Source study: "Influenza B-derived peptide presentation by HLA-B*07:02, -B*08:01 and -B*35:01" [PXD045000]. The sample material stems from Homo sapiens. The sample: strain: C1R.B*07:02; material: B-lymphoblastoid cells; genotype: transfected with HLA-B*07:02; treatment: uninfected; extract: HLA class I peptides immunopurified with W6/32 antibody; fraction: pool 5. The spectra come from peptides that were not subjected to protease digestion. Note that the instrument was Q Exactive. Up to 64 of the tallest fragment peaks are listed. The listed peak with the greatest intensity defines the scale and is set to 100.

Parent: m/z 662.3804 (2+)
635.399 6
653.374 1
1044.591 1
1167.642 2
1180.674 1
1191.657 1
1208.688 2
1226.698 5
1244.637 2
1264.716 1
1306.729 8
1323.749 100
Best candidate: not identified
Neutral mass: 1322.746 Da